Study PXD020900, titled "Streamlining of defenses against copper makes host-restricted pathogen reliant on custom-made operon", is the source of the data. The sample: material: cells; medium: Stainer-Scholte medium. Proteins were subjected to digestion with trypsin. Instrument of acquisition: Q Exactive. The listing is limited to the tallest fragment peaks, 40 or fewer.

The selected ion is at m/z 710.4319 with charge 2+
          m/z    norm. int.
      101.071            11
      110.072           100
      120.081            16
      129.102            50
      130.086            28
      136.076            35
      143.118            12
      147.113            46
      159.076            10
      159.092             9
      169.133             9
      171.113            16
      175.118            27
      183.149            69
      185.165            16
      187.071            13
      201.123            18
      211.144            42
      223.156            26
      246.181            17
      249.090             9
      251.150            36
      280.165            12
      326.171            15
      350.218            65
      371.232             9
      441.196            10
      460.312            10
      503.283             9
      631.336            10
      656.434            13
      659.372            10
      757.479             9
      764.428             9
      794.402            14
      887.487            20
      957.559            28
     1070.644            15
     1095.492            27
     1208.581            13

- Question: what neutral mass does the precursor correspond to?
  Take the m/z, subtract 1.00728, multiply what remains by 2, and you get 1418.849 Da.

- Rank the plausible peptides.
  VLHLAETPVTLVK - near certain

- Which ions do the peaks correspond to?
  110.072 → imm(H)
129.102 → y1-H2O
130.086 → y1-NH3
147.113 → y1
185.165 → a2
246.181 → y2
350.218 → b3
460.312 → y4
656.434 → y6
757.479 → y7
764.428 → b7
957.559 → y9
1070.644 → y10
Looks chimeric with: LPLDDAYQDQLK [z=2] - b2 211.144, y4 503.283, y5 631.336, y6 794.402, y9 1095.492, y10 1208.581